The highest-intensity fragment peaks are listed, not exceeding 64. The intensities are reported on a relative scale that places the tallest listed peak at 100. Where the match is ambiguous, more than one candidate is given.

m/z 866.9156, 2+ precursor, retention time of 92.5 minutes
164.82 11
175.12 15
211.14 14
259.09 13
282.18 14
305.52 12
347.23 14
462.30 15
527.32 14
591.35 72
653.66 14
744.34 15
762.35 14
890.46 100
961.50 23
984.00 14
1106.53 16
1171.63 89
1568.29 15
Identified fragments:
347.23	y3+
591.35	y5+
890.46	y8+
961.50	y9+
1171.63	y11+
211.14	int. PL
259.09	int. EE
282.18	int. PLA
Leading candidate: ESSEEPLAPSDPFSLK 90%
PTMs: none
Calculated monoisotopic mass: 1731.8203 Da
Matched intensity: 69%
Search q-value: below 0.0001
Protein: Ankyrin repeat domain-containing protein 27 (ANKRD27, Q96NW4)
Organism: Homo sapiens

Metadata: The material is from Homo sapiens. Sample conditions: material: retinal pigment epithelium, organelle-enriched fraction; clinical group: early AMD (Minnesota Grading System stage 2). The digest was prepared with trypsin. Mass spectrometer used: Orbitrap Fusion Lumos.